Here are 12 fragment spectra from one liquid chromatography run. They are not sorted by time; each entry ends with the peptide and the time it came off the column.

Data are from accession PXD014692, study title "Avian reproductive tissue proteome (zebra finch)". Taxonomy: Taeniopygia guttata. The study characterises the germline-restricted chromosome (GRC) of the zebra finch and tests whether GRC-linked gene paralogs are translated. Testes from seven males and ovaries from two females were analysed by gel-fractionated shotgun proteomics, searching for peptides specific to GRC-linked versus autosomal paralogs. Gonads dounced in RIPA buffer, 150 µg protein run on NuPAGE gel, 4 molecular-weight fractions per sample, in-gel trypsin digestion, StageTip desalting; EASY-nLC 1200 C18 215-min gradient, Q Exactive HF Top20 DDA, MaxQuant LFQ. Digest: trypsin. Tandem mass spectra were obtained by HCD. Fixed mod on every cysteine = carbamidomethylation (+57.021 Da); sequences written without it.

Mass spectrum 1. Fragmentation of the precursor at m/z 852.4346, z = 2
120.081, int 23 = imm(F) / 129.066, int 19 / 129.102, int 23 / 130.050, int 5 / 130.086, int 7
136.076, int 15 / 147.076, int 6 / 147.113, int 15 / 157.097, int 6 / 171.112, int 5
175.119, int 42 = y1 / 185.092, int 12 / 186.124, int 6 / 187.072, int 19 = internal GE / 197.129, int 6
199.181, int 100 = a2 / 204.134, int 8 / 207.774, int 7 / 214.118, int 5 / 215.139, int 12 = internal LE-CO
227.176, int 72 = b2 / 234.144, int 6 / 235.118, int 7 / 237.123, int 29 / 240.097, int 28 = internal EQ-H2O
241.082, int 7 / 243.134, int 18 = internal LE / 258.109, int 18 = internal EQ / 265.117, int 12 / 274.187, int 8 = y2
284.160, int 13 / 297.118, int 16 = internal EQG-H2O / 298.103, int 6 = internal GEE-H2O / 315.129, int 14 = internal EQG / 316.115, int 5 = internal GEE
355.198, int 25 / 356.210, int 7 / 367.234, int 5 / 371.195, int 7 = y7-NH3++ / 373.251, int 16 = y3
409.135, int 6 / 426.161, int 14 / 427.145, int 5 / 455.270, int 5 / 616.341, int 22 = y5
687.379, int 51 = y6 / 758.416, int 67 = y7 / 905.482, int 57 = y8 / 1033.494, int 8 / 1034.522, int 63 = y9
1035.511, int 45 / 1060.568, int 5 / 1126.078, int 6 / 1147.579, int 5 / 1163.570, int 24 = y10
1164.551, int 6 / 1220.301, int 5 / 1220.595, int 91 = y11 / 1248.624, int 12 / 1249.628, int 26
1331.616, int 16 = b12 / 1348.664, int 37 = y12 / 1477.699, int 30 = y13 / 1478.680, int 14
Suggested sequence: ILEQGEEFAANEVVR (almost certain, 99%)
Eluted at 110.1 min

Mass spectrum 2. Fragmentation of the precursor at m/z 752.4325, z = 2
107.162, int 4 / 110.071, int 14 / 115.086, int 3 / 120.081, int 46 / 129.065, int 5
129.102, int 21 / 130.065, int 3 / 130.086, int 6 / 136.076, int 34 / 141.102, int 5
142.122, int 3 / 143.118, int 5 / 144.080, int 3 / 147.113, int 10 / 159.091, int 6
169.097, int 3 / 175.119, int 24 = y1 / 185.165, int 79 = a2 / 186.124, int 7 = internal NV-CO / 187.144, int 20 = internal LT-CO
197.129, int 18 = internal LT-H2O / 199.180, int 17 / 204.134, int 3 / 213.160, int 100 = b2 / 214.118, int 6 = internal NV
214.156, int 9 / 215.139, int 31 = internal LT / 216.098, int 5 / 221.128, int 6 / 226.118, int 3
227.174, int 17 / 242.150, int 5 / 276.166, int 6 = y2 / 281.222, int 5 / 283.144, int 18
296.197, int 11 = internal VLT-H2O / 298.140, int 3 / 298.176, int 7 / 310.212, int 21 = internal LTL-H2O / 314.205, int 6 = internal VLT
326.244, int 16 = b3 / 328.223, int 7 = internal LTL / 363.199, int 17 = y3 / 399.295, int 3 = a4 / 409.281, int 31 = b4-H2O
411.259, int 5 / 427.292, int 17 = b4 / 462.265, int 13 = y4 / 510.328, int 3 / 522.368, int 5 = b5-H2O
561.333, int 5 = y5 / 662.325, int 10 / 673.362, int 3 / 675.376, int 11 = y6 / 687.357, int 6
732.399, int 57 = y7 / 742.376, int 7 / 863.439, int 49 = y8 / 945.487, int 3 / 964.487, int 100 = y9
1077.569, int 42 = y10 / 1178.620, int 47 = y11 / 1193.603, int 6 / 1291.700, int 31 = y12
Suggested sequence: LVLTLTMGNVVSTR (almost certain, 99%)
Eluted at 171.4 min

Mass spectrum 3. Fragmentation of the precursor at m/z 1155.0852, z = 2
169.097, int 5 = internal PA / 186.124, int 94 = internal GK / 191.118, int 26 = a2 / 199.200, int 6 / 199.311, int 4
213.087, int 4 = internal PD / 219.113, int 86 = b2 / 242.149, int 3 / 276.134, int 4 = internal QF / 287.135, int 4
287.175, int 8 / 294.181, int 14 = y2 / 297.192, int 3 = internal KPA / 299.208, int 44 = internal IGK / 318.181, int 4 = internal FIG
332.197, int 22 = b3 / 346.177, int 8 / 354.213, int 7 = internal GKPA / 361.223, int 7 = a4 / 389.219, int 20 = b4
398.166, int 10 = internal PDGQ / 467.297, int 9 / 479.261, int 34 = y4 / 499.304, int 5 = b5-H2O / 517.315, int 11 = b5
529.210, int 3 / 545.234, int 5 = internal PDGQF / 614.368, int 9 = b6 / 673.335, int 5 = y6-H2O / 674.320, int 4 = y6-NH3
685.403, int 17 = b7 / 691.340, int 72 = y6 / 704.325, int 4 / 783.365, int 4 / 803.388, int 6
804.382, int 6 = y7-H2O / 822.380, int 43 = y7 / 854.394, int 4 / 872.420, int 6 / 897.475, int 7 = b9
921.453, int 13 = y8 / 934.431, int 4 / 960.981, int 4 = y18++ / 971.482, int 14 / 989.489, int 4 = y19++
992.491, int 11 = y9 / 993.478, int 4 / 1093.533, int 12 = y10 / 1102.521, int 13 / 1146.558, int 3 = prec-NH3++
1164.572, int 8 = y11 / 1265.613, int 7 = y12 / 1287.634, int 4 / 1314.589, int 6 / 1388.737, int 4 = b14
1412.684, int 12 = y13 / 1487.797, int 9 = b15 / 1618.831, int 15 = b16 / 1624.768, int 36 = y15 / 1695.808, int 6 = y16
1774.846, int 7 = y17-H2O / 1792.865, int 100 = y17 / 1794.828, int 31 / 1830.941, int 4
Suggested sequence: AFIGKPAPDFTATAVMPDGQFK (almost certain, 99%)
Eluted at 152.4 min

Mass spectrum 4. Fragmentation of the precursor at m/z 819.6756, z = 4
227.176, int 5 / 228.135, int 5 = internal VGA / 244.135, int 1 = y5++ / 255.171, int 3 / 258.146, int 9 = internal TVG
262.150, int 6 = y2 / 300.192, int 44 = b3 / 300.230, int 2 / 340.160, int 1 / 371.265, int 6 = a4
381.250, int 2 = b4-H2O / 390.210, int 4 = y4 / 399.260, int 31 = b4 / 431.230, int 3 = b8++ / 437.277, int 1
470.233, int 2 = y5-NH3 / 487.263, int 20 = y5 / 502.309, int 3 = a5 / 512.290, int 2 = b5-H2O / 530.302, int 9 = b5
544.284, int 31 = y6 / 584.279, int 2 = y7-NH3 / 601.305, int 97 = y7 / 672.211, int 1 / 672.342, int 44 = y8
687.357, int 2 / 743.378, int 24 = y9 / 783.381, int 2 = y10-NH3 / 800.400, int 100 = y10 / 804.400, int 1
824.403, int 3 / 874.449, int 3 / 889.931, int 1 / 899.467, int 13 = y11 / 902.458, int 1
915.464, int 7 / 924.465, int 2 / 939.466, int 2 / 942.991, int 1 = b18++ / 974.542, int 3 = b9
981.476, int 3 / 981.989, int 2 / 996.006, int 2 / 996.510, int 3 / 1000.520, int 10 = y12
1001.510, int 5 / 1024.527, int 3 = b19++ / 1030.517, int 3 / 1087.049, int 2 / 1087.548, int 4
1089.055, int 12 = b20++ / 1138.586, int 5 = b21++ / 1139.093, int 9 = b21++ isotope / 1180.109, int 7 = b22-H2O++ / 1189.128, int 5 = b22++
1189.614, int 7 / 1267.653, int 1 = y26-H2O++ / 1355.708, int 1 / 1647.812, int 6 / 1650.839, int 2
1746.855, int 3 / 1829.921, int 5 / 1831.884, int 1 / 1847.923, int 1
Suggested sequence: SVLVMPPHIAAERPLTGDYEVTVGAAGGPGASR (almost certain, 99%)
Eluted at 157.1 min

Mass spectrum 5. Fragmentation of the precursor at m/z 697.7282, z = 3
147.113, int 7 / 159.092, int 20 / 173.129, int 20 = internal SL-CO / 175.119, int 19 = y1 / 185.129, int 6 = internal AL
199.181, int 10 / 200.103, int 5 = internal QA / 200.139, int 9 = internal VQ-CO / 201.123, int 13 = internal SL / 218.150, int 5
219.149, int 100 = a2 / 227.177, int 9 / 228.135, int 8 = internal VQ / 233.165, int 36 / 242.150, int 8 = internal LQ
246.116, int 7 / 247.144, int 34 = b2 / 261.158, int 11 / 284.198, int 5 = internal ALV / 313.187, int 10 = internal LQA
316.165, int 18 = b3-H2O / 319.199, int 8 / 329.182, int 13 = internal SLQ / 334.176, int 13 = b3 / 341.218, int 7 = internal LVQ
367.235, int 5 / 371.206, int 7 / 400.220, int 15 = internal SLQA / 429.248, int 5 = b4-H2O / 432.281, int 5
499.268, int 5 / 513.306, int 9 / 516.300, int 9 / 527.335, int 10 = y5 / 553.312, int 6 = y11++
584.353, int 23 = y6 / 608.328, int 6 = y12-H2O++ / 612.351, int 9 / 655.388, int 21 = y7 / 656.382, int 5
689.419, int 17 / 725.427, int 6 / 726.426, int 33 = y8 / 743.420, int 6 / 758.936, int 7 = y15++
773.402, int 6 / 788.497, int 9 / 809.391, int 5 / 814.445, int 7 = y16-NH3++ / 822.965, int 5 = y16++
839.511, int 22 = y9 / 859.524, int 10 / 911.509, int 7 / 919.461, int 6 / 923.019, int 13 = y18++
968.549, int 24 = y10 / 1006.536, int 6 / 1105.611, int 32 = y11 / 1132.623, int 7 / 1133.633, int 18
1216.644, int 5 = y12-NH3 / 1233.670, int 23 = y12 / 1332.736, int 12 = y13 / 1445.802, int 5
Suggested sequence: FVSLQALVQHELAAGPAALR (almost certain, 99%)
Eluted at 196.5 min

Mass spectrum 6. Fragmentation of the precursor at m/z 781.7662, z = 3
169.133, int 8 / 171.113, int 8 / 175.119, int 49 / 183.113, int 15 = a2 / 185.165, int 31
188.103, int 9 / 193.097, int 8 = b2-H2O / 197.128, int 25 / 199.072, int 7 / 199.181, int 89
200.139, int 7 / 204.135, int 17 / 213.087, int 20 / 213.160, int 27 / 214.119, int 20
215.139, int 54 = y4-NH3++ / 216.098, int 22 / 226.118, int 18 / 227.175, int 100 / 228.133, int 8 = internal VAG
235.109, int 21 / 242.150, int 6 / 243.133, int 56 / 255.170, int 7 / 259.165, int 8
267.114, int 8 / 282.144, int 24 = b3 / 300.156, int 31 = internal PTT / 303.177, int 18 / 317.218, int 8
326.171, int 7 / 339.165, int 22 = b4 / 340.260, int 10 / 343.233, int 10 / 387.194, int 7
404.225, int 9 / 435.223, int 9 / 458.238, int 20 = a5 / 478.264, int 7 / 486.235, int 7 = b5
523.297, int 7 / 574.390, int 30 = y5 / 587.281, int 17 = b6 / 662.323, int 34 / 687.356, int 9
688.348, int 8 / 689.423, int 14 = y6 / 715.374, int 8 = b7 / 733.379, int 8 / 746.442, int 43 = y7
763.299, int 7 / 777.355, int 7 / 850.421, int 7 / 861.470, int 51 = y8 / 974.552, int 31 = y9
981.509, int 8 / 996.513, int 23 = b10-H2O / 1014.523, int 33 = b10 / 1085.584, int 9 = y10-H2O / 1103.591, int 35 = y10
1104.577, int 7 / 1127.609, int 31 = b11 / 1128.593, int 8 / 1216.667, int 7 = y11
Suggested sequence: [Gln->pyro-Glu]-QVAGFTKPTTIIELDGDKVTVK (almost certain, 99%)
Eluted at 164.2 min

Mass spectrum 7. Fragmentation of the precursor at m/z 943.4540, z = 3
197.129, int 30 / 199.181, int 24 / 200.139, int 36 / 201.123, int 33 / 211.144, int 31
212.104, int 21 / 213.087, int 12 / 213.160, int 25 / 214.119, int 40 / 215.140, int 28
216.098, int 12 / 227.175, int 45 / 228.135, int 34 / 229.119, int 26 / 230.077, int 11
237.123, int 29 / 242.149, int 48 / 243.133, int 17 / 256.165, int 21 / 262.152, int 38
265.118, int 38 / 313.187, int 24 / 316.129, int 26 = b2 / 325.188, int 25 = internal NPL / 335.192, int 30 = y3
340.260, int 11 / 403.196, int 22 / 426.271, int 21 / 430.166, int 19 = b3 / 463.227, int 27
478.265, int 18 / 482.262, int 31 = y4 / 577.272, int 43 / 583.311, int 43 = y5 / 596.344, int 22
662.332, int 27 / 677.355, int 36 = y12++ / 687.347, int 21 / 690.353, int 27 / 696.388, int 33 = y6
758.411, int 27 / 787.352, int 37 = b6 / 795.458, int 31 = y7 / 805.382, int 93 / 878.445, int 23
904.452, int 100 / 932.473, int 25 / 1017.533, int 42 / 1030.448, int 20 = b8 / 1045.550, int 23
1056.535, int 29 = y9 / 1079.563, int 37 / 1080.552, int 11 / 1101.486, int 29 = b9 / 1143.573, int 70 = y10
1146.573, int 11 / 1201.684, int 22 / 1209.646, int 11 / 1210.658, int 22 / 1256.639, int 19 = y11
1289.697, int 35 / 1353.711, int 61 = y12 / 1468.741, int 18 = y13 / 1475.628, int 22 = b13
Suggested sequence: WENPLM[Oxidation]GWASTADPLSNM[Oxidation]VLTFSTK (highly likely, 90%)
Eluted at 203.9 min

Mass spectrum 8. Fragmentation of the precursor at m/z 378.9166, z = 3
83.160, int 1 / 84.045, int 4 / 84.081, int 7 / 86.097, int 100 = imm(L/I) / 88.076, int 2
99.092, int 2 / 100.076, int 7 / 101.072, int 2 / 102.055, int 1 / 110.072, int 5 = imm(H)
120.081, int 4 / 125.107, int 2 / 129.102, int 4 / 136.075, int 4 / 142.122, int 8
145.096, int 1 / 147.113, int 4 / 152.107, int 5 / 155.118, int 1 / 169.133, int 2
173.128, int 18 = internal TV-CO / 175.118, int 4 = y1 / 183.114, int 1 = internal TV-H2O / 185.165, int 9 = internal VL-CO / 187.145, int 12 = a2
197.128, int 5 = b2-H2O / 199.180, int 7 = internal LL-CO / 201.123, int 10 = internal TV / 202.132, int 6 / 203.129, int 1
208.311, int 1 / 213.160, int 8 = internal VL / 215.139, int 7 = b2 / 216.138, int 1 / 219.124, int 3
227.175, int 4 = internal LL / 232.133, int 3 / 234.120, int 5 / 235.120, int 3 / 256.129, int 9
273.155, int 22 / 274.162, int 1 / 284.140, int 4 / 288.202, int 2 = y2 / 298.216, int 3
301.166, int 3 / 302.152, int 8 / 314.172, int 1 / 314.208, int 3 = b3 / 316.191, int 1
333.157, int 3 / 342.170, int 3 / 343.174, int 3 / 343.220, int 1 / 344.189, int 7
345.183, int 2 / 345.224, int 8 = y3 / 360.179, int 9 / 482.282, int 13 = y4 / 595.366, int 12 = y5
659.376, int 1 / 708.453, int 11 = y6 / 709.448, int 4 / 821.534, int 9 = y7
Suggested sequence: LTVLLLHGIR (almost certain, 99%)
Eluted at 122.0 min

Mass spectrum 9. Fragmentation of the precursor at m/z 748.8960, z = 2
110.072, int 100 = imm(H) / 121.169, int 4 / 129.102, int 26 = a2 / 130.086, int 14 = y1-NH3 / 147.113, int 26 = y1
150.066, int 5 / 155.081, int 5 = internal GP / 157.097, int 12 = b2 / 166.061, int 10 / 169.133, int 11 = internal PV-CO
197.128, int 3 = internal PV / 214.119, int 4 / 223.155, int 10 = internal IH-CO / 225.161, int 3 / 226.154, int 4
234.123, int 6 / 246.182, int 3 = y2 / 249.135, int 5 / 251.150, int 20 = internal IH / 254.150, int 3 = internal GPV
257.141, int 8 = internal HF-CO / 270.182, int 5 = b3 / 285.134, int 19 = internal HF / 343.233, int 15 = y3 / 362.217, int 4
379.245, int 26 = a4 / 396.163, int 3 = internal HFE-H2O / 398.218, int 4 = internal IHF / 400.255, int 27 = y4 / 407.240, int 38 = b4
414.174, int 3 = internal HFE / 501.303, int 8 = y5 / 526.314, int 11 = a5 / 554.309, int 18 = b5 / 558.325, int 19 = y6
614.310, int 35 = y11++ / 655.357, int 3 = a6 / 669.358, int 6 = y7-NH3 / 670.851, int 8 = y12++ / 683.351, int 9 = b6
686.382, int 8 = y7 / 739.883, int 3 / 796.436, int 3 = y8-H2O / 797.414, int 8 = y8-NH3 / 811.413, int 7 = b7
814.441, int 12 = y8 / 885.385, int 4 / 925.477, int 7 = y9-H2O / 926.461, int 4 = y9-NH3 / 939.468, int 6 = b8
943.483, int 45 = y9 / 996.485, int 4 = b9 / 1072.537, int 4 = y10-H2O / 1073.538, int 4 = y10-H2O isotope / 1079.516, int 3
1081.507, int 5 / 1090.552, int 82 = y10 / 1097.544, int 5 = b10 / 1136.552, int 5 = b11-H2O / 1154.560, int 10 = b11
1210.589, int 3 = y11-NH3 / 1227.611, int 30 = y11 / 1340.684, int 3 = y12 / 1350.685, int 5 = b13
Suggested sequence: GVIHFEQQGTGPVK (almost certain, 99%)
Eluted at 56.2 min

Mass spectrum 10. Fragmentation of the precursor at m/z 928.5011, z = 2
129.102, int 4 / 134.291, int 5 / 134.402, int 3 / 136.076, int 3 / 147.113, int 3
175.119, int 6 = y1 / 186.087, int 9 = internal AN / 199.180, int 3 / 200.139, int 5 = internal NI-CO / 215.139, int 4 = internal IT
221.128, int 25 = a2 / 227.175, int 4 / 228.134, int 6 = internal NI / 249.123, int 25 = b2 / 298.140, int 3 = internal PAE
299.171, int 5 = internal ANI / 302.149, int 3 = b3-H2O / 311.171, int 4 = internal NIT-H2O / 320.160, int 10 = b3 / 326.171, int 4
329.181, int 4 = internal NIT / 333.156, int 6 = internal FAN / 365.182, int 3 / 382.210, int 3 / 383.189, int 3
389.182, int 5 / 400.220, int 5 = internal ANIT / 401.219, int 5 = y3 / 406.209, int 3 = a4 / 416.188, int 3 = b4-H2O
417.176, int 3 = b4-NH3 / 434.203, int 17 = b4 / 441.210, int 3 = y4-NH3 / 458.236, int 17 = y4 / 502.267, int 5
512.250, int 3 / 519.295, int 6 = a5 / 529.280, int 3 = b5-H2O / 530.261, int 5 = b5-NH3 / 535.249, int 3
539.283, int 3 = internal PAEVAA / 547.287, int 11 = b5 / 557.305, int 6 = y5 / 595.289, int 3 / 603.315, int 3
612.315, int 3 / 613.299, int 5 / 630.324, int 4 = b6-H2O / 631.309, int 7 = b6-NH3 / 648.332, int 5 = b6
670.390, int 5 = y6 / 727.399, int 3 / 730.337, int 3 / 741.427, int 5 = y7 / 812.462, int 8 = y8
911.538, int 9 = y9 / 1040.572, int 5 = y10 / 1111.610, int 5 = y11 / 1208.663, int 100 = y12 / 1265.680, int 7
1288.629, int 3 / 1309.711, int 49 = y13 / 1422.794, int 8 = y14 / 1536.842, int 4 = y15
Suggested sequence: TFANITPAEVAALVGPER (almost certain, 99%)
Eluted at 186.9 min

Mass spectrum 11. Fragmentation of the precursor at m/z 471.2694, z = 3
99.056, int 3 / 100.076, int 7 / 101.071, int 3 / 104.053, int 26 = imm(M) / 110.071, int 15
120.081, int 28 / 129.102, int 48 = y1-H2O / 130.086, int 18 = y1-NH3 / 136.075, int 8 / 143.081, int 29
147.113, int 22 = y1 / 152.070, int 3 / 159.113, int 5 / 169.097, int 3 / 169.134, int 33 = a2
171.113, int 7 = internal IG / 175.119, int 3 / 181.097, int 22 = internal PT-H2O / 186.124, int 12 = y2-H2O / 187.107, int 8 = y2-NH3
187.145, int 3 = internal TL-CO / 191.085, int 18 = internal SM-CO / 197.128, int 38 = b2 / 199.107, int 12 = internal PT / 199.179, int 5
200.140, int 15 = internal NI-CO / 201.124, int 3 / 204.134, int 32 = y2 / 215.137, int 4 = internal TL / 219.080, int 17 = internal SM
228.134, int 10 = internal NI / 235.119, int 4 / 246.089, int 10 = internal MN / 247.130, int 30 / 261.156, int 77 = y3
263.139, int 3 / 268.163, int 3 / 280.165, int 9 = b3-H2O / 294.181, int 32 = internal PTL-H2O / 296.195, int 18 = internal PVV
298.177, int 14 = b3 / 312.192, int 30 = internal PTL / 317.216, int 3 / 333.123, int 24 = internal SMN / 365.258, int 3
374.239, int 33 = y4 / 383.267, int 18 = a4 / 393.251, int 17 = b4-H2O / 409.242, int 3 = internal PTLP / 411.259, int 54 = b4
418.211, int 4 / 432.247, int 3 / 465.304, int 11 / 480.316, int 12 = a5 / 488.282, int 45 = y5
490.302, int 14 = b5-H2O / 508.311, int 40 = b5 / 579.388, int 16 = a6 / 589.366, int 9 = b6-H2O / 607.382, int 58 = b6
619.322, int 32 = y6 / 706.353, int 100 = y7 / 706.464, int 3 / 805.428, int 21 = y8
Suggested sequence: VPTLPVVSMNIGGK (almost certain, 98%)
Eluted at 151.9 min

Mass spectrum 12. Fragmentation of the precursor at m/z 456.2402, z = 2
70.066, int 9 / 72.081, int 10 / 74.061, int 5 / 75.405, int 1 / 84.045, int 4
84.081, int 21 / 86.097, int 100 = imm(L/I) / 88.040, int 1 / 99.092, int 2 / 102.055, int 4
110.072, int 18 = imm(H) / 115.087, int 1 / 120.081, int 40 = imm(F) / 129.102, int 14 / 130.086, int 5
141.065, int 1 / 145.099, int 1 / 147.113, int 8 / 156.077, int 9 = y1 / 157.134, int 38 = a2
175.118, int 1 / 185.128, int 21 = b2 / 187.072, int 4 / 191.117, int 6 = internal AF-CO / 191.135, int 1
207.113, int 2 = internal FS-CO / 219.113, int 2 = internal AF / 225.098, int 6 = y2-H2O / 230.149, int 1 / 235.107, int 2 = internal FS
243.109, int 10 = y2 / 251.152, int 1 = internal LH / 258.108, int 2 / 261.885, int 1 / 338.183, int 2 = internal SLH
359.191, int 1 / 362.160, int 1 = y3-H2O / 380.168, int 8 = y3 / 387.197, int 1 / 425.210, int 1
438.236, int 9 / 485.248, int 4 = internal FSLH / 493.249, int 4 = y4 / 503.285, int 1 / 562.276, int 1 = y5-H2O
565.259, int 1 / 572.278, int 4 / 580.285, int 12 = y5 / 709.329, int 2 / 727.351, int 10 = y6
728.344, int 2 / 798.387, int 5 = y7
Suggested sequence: LAFSLHSH (almost certain, 99%)
Eluted at 49.2 min